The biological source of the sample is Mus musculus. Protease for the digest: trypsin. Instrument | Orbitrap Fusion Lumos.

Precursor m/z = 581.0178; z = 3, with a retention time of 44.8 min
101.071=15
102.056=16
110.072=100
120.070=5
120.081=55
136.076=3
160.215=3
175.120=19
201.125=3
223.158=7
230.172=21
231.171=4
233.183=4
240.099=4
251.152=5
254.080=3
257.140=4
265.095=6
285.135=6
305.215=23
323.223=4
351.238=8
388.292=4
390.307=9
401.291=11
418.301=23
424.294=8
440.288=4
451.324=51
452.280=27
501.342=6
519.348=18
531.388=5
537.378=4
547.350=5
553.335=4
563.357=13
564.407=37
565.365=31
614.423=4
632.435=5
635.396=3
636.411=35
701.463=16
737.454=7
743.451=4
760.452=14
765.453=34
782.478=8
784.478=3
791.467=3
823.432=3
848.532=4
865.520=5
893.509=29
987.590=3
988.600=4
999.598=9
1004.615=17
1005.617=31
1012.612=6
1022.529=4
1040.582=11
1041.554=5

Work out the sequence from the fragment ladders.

At charge 3+, a precursor m/z of 581.0178 gives a neutral mass of 1740.032 Da.

Series: y; read from: C-terminus; start: water plus a proton (19.018):
y1 451.324: +432.306 = K(+304.21)
y2 564.407: +113.083 = L/I
y3 701.463: +137.056 = H
y4 848.532: +147.069 = F
From the last y ion up to MH+: 892.51 = a stretch that the mass alone does not identify

The b ladder begins at 1.007 (a proton) and is read from the N-terminus:
b1 452.280: +451.273 = F with the terminal +304.21
b2 565.365: +113.085 = L/I
b3 636.411: +71.046 = A
b4 765.453: +129.042 = E
b5 893.509: +128.056 = Q
b6 1040.582: +147.073 = F
From the last b ion up to MH+ less water: 682.45 = a stretch that the mass alone does not identify

The peptide that matches is [TMTpro]-FLAEQFHLK[TMTpro], with a calculated mass of 1740.022 Da. The ladders do not distinguish L from I.

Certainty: 0.99
Peak labels: 110.07 is imm H, 120.08 is imm F, 451.32 is y1, 564.41 is y2, 636.41 is b3, 765.45 is b4, 565.37 is b2, 893.51 is b5, 452.28 is b1, 305.22 is whole tag, 701.46 is y3, 102.06 is imm E, 101.07 is imm Q, 1040.58 is b6, 424.29 is a1, 351.24 is y3^2, 223.16 is int. HL-CO, 737.45 is a4, 285.14 is int. FH, 251.15 is int. HL, 865.52 is a5, 547.35 is b2-H2O, 537.38 is a2, 848.53 is y4, 257.14 is int. FH-CO